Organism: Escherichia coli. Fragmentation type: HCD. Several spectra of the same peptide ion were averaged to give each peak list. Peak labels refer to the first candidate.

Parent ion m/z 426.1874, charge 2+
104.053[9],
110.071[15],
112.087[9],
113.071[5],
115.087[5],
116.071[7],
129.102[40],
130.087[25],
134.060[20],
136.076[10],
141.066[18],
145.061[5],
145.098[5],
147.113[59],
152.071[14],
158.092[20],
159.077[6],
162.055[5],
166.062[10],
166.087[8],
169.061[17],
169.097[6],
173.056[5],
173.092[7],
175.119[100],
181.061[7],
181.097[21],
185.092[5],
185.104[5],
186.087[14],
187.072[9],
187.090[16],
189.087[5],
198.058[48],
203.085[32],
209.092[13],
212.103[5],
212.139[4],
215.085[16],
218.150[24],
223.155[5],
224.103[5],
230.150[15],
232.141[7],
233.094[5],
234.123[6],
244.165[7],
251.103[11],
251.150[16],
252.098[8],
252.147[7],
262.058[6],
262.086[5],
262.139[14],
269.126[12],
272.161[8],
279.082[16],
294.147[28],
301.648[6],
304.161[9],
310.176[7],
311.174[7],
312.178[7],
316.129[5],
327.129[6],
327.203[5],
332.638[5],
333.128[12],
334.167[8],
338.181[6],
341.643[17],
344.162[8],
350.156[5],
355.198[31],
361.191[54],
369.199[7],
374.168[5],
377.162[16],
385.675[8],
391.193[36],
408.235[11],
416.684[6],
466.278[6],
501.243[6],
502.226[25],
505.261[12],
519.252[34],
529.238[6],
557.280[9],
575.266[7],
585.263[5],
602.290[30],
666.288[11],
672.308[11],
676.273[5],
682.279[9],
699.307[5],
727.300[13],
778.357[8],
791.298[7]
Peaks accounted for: y1 at 175.12; y2 at 304.16; y3 at 391.19; y4 at 519.25; y5 at 666.29; b2 at 186.09; y3-NH3 at 374.17; y4-H2O at 501.24; y4-NH3 at 502.23; y5-CH4SO at 602.29; b2-NH3 at 169.06; b3-CH4SO at 269.13; a2 at 158.09; imm. M at 104.05; imm. R-NH3 at 112.09
Top candidate: ANM[Oxidation]QSER
Est. probability: 99%
Alternative assignments: n/a
Share of listed intensity explained: 25%; Protein match: NADH-quinone oxidoreductase subunit B (nuoB, P0AFC7); Position in protein: 195-201